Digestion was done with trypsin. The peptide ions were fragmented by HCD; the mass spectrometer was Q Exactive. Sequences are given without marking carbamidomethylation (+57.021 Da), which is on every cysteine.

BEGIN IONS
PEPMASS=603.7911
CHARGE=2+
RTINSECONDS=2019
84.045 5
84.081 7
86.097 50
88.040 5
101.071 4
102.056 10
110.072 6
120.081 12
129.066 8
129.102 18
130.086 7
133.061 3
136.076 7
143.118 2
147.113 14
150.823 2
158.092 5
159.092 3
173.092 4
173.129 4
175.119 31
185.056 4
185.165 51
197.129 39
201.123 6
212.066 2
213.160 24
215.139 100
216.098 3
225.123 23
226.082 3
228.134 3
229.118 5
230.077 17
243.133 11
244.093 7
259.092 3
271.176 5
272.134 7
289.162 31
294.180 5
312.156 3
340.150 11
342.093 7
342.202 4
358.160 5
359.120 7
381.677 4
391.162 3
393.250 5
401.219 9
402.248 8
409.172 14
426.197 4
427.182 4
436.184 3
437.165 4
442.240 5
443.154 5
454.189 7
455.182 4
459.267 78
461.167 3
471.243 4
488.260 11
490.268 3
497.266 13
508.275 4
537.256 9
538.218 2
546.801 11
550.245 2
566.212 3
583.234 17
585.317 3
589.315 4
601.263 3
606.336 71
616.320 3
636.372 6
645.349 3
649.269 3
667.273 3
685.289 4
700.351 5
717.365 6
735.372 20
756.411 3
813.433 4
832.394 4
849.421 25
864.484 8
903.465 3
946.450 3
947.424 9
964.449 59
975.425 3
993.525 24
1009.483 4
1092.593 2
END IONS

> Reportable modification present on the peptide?
No.

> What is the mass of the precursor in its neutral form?
1205.568 Da, calculated as (m/z − 1.00728) × 2.

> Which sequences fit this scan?
EIDNEFGINR (99%)

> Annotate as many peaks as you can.
y1 +R: 175.119
y2 +N: 289.162
y3 +I: 402.248
y4 +G: 459.267
y5 +F: 606.336
y6 +E: 735.372
y7 +N: 849.421
y8 +D: 964.449
b2 +EI: 243.133
b3 +D: 358.160
y1-17: 158.092
y2-17: 272.134
y4-17: 442.240
y5-17: 589.315
y6-18: 717.365
y7-17: 832.394
y8-17: 947.424
b2-18: 225.123
b3-18: 340.150
b4-18: 454.189
b4-17: 455.182
b5-18: 583.234
a1: 102.056
a2: 215.139
int ID-28: 201.123
int NE-28: 216.098
int NE-18: 226.082
int IN: 228.134
int ID: 229.118
int DN: 230.077
int NE: 244.093
int DNE: 359.120
int NEF: 391.162
imm. E-18: 84.045
imm. L/I: 86.097
imm. D: 88.040
imm. F: 120.081
Likely co-fragmented peptide: LVEEVKDVFK/2 at m/z 603.35, with y1 147.113, b2 213.160, y2 294.180, b3 342.202, y3 393.250, b4 471.243, y4 508.275, y5 636.372, b7 813.433, y7 864.484, y8 993.525, y9 1092.593